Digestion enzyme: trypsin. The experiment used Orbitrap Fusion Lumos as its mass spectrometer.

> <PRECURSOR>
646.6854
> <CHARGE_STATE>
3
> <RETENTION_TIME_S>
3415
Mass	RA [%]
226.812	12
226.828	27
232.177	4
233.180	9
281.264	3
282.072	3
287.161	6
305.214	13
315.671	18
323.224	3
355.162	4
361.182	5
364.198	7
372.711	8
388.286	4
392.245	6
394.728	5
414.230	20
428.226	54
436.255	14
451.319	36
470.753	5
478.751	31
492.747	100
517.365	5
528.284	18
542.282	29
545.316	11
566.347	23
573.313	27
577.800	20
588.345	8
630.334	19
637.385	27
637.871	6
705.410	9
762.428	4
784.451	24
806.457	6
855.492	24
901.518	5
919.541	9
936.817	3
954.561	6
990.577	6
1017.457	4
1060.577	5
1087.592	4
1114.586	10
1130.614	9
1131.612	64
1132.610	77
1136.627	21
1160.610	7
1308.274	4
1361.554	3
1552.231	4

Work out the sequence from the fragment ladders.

With a charge of 3+, the precursor at m/z 646.6854 amounts to 1937.034 Da as a neutral molecule.

y-ion ladder, read starting at the C-terminus, from H2O plus a proton (19.018):
y1 451.319: +432.301 = K(+304.21)
y2 566.347: +115.028 = maybe D
y3 637.385: +71.038 = A
y4 784.451: +147.066 = F
y5 855.492: +71.041 = A
y6 954.561: +99.069 = V
Spacing between the final y ion and MH+: 983.48 = a stretch of undetermined residues

Start at 1.007 (a proton) and follow the b series from the N-terminus:
b1 436.255: +435.248 = M with the terminal +304.21
b2 573.313: +137.058 = H
b3 630.334: +57.021 = G

Given the precursor mass, the b ion at 630.334 and the y ion at 954.561 break bonds that are 354.15 apart: a stretch of undetermined residues

From these steps alone: (tmtpro)-MHG{354.15}VAFA{115.028}K(tmtpro).

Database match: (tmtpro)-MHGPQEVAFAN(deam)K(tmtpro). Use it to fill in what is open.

354.15 = PQE (calculated 354.154)
115.028 = N(deam) (calculated 115.027)
The whole peptide comes to 1937.033 Da, against 1937.034 measured.

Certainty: 0.99
Fragment assignments: 492.747 b6^2; 428.226 b5^2; 451.319 y1; 542.282 b7^2; 573.313 b2; 637.385 y3; 784.451 y4; 855.492 y5; 566.347 y2; 577.800 b8^2; 630.334 b3; 315.671 b3^2; 436.255 b1; 305.214 tag ion; 545.316 a2; 364.198 b4^2; 954.561 y6; 287.161 b2^2; 355.162 internal PQE